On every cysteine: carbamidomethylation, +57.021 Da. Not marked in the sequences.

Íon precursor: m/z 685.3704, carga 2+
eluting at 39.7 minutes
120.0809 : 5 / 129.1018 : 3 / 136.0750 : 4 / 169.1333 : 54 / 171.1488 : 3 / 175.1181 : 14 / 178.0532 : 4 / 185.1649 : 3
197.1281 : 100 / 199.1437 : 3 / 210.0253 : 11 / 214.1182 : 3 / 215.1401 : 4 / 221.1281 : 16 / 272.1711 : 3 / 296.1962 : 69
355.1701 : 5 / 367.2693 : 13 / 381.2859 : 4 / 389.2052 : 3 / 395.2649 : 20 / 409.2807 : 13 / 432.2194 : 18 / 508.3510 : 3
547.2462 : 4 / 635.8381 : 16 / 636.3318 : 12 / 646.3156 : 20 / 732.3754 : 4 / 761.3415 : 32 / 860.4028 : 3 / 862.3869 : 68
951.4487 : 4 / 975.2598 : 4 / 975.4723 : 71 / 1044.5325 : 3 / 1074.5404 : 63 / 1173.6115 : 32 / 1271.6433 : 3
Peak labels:
y1 +R 175.12
y3 +QE 432.22
y4 +D 547.25
y5 +V 646.32
y6 +D 761.34
y7 +T 862.39
y8 +L 975.47
y9 +V 1074.54
y10 +V 1173.61
y11²⁺ +P 635.84
b2 +VP 197.13
b3 +V 296.20
b4 +V 395.26
b5 +L 508.35
a2 169.13
a4 367.27
internal VV-CO 171.15
internal VV 199.14
internal LT 215.14
internal PVVL 409.28
First choice: VPVVLTDVDQER
Est. probability: 99%
Molecular formula: C59H100N16O21
Monoisotopic mass: 1368.7249 Da
Explained intensity: 87%
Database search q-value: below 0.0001
From protein: 3-hydroxyacyl-CoA dehydrogenase (RAM_13365, A0A9R0NV08)
Residues: 356-367

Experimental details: This sample is of Amycolatopsis mediterranei S699 origin. Sample details: material: cells. The peptides come from proteins digested with trypsin. Instrument of acquisition: Q Exactive.